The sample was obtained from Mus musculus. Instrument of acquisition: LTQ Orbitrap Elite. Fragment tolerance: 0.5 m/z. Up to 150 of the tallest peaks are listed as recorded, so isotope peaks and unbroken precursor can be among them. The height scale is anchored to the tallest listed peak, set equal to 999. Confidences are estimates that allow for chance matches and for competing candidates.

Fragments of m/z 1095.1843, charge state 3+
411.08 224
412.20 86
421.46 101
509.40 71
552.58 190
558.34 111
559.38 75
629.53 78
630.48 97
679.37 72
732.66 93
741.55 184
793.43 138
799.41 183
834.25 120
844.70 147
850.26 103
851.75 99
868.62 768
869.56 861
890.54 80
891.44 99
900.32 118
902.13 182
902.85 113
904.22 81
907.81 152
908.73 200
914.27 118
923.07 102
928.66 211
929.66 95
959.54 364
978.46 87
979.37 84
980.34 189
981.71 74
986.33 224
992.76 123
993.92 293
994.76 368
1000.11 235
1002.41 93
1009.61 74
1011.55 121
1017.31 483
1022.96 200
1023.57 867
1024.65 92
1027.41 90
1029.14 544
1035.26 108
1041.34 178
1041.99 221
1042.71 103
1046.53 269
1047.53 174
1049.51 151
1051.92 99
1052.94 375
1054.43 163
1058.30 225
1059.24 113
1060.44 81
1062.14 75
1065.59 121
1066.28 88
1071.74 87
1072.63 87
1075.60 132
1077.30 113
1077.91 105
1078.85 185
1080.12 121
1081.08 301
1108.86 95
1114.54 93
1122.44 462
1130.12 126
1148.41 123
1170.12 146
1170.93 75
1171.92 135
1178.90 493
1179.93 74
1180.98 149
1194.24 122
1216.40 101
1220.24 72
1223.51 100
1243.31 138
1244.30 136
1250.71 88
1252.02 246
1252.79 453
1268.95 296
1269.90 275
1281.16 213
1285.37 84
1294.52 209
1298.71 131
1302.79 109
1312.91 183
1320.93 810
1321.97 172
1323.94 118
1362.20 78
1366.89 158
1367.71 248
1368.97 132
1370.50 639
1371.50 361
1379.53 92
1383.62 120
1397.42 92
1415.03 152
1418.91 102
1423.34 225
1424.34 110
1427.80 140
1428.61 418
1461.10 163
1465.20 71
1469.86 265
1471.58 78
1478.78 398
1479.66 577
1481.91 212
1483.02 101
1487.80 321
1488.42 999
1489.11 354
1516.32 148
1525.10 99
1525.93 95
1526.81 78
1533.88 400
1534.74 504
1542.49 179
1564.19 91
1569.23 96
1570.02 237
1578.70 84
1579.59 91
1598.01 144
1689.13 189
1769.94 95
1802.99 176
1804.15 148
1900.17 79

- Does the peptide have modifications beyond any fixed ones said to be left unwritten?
  Yes (carbamidomethylation on C13 and carbamidomethylation on C19).

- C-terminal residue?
  K = lysine.

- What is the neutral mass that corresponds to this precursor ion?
  3282.531 Da; that is (m/z − 1.00728) times 3.

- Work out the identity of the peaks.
  1023.57 b9-H2O, 1320.93 y22²⁺, 1370.50 y23²⁺, 1178.90 y20²⁺, 1122.44 y19²⁺, 994.76 y8, 1487.80 b26²⁺, 1367.71 y11, 1252.02 y21²⁺, 1423.34 b25²⁺, 1058.30 y18²⁺, 1481.91 y12, 741.55 y12²⁺, 902.13 b16²⁺, 1542.49 y26²⁺, 1366.89 b24²⁺, 844.70 b15²⁺, 1427.80 y24²⁺, 793.43 y6, 1298.71 b11, 1302.79 b23²⁺, 1483.02 y12 iso1, 1569.23 b27²⁺, 1024.65 b9-H2O iso1, 890.54 y7-NH3

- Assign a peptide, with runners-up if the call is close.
  TVQTDVHFLKEGC[+57.0215]GDDNVC[+57.0215]NSNLKLEYK
How sure: secure

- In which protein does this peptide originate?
  Integrin alpha-6 (Itga6, Q61739), residues 614 to 641.